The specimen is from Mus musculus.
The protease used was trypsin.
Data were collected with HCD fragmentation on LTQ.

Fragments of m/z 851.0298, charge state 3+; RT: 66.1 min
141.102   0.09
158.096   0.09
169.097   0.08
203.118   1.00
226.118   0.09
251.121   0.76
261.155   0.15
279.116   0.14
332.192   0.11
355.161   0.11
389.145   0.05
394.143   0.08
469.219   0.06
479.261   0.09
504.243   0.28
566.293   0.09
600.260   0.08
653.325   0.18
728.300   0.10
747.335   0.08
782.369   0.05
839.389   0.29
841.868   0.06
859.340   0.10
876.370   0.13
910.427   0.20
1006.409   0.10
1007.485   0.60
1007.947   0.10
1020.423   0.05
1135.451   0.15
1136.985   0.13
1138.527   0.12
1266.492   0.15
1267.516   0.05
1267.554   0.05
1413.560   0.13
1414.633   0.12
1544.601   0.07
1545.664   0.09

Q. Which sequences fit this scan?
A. {"FMDGSPYAHMFEMPAGESSFANK": "secure, 99%"}

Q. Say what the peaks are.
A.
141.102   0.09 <internal PA-CO>
158.096   0.09 <unknown>
169.097   0.08 <internal PA>
203.118   1.00 <unknown>
226.118   0.09 <internal PAG>
251.121   0.76 <a2>
261.155   0.15 <y2>
279.116   0.14 <b2>
332.192   0.11 <y3>
355.161   0.11 <internal PAGE>
389.145   0.05 <unknown>
394.143   0.08 <b3>
469.219   0.06 <internal PYAH>
479.261   0.09 <y4>
504.243   0.28 <y10(2+)>
566.293   0.09 <y5>
600.260   0.08 <internal PYAHM>
653.325   0.18 <y6>
728.300   0.10 <unknown>
747.335   0.08 <unknown>
782.369   0.05 <y7>
839.389   0.29 <y8>
841.868   0.06 <y15(2+)>
859.340   0.10 <unknown>
876.370   0.13 <unknown>
910.427   0.20 <y9>
1006.409   0.10 <b9>
1007.485   0.60 <y10>
1007.947   0.10 <unknown>
1020.423   0.05 <unknown>
1135.451   0.15 <unknown>
1136.985   0.13 <y21(2+)>
1138.527   0.12 <y11>
1266.492   0.15 <unknown>
1267.516   0.05 <unknown>
1267.554   0.05 <y12>
1413.560   0.13 <b12>
1414.633   0.12 <y13>
1544.601   0.07 <b13>
1545.664   0.09 <y14>

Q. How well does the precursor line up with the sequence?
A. The calculated value is m/z 851.0291, and the resulting error is +0.8 ppm.